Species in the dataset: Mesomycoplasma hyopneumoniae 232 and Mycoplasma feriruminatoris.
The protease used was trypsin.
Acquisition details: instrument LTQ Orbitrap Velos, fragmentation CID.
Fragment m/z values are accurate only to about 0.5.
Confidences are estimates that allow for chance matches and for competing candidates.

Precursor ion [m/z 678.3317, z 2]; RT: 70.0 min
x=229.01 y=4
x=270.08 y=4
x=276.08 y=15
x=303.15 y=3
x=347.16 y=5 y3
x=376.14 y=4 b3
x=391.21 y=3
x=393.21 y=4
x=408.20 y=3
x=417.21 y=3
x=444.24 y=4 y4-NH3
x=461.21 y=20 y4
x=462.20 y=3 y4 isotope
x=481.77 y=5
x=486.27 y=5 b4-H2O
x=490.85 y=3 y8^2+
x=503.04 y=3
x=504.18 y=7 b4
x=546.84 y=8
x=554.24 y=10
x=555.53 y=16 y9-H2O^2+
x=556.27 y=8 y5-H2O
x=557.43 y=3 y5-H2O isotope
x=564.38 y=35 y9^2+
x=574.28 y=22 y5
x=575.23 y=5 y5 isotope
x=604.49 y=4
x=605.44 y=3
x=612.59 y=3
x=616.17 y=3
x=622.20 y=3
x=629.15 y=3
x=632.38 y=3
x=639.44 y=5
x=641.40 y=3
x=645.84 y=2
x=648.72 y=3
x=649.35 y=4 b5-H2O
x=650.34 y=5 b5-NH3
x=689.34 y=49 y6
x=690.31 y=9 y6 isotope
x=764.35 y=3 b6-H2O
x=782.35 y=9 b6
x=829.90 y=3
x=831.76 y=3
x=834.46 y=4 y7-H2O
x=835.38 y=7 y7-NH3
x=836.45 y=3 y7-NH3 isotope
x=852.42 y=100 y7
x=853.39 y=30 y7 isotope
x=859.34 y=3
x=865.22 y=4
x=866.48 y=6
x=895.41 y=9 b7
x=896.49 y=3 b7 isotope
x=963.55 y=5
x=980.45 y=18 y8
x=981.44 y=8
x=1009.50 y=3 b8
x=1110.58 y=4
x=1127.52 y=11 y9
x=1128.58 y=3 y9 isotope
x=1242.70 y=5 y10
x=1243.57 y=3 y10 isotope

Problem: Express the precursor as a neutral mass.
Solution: M = (m/z − 1.00728) × 2 = 1354.649 Da.

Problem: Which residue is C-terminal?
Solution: The residue is arginine (R).

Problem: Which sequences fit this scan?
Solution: IDFQYDLNTAR (high, 99%)

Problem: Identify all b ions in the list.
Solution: b3, b4, b6, b7 and b8.

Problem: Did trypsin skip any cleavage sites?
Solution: Zero.